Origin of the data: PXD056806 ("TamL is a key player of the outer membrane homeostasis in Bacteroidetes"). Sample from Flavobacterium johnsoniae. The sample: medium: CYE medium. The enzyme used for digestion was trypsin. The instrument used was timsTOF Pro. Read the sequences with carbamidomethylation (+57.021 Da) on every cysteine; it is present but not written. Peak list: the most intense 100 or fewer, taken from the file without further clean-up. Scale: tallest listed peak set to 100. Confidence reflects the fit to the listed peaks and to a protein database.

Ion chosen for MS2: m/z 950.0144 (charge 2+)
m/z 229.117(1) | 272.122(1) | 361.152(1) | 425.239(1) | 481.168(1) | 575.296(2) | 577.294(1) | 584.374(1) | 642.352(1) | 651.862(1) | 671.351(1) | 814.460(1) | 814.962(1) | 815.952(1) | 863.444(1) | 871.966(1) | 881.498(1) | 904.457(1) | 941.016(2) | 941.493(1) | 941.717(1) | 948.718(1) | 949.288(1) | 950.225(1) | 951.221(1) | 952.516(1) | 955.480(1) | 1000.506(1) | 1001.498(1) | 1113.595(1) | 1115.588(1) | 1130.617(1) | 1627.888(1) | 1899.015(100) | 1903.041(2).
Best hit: VGDVVEAVILTLDREDR [60%]; anything else [40%]
Matched peaks: precursor at 1899.02, y4 at 575.30, precursor-H2O++ at 941.02, y8-NH3 at 1000.51, y15++ at 871.97, y14++ M+1 at 814.96, y14++ at 814.46, precursor-NH3++ at 941.49, y7 at 904.46, b3 at 272.12, y9 at 1130.62, y11-NH3++ at 642.35, y9-NH3 at 1113.60, y14 at 1627.89, y15-NH3++ at 863.44